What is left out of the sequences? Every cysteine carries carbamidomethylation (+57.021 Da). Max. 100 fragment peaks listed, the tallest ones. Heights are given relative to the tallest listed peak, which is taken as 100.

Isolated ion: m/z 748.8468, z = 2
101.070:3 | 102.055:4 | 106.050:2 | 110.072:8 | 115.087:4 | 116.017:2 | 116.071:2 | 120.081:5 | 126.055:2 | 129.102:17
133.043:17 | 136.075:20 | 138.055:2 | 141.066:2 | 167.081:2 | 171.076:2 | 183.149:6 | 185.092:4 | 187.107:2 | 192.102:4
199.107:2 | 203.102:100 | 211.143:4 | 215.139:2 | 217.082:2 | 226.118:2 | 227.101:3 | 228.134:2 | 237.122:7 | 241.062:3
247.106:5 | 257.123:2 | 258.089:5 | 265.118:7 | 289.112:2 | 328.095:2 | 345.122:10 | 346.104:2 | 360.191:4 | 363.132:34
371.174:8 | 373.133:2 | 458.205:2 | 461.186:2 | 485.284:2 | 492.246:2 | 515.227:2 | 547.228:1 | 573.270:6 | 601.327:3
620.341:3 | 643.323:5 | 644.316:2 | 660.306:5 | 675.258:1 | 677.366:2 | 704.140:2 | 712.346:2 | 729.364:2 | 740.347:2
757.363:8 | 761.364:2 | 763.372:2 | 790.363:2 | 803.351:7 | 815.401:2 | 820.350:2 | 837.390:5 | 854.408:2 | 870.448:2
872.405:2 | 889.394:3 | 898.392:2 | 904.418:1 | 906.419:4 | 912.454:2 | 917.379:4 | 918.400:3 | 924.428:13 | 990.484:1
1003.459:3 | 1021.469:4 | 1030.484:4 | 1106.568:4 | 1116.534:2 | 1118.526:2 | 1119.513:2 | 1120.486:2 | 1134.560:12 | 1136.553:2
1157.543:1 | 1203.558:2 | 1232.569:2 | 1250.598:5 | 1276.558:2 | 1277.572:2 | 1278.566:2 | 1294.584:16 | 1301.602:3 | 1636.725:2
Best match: YTLNKGCSPICPS
Match confidence: very high, 99%
Monoisotopic mass: 1495.6799 Da | Error: -0.6 ppm | Bond coverage: 10 of 12 | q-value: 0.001 | Protein's organism: Mus musculus | Precursor neutral mass: 1495.679 Da | Order not shown by the fragments: Y1-T2, L3-N4
Marked peaks:
m/z 106.05: y1
m/z 133.04: C(cam) immonium
m/z 136.08: Y immonium
m/z 183.15: int. PI-CO
m/z 185.09: y2-H2O
m/z 203.10: y2
m/z 211.14: int. PI
m/z 215.14: int. TL
m/z 228.13: int. LN
m/z 237.12: a2
m/z 247.11: b2-H2O
m/z 258.09: int. CP
m/z 265.12: b2
m/z 345.12: y3-H2O
m/z 360.19: b3-H2O
m/z 363.13: y3
m/z 371.17: int. PIC
m/z 458.21: y4-H2O
m/z 492.25: b4
m/z 573.27: y5
m/z 620.34: b5
m/z 660.31: y6
m/z 677.37: b6
m/z 740.35: precursor-NH3++
m/z 820.35: b7-NH3
m/z 837.39: b7
m/z 906.42: b8-H2O
m/z 924.43: b8
m/z 1003.46: b9-H2O
m/z 1021.47: b9
m/z 1106.57: a10
m/z 1116.53: b10-H2O
m/z 1134.56: b10
m/z 1232.57: y11
m/z 1276.56: b11-H2O
m/z 1277.57: b11-NH3
m/z 1278.57: b11-NH3 isotope
m/z 1294.58: b11

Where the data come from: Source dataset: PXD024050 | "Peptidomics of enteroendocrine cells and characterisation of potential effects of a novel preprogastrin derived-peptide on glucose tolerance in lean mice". The specimen is from Mus musculus. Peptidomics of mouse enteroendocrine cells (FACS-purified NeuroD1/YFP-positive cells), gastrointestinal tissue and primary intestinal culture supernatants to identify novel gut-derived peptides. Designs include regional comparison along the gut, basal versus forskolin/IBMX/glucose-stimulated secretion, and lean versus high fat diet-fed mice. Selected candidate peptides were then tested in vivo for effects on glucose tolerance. Data were acquired on peptides that had not been treated with a protease. Mass spectrometer: Q Exactive.